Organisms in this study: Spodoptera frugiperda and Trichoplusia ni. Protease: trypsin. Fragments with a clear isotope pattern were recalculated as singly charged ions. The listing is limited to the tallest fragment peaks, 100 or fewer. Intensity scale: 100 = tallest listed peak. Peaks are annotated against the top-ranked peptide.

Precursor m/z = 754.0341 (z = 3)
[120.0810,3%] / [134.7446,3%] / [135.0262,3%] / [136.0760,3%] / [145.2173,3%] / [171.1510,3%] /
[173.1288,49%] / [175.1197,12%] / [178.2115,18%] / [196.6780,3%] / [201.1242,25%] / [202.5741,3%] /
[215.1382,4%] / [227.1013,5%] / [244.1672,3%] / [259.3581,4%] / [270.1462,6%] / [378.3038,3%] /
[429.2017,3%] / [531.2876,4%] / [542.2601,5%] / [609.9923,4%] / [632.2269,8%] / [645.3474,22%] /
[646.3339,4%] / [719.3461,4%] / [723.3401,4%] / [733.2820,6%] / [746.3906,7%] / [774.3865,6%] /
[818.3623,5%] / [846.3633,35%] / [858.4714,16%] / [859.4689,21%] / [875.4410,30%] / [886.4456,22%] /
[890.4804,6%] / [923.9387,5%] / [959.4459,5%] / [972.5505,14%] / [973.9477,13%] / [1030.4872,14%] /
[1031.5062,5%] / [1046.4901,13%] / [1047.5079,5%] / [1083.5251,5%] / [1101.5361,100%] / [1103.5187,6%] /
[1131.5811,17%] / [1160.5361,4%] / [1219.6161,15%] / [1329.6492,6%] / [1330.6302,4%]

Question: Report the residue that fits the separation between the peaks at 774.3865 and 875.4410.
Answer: The residue matching the gap of 101.0545 is threonine (T), residue mass 101.0477.

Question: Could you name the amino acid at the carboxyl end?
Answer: Arginine [R].

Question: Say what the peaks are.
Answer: immonium Y 136.0760; a2 173.1288; y1 175.1197; b2 201.1242; int IT 215.1382; int PE 227.1013; y9-H2O^2 542.2601; y5 645.3474; y6 774.3865; y7 875.4410; y16^2 973.9477; y17^2 1030.4872; b9 1046.4901; y9-H2O 1083.5251; y9 1101.5361; y11 1329.6492

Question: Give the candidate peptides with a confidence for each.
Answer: {"SIITTYDHDIPETEGNWLR": "confident"}